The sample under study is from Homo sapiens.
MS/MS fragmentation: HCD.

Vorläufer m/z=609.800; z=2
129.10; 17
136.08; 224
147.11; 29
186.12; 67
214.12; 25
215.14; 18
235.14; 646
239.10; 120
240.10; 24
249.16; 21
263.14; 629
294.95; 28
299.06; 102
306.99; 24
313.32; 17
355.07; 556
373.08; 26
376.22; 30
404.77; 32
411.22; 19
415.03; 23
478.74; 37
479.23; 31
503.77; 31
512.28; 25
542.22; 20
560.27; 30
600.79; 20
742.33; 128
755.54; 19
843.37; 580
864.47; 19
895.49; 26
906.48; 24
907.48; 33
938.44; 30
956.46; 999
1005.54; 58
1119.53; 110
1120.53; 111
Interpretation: VYITDDTYTK (0.99)
Modifications: none | Calculated mass: 1217.5816 Da | Precursor neutral mass: 1217.585 Da | Stretches of unproven order: Y8-T9
Marked peaks:
- y1-18, 129.10
- Y immonium, 136.08
- y1, 147.11
- a2, 235.14
- b2, 263.14
- b3, 376.22
- y3, 411.22
- y8^2, 478.74
- y4, 512.28
- y9^2, 560.27
- p-18^2, 600.79
- y6, 742.33
- y7, 843.37
- y8-18, 938.44
- y8, 956.46
- y9, 1119.53
- y9+i, 1120.53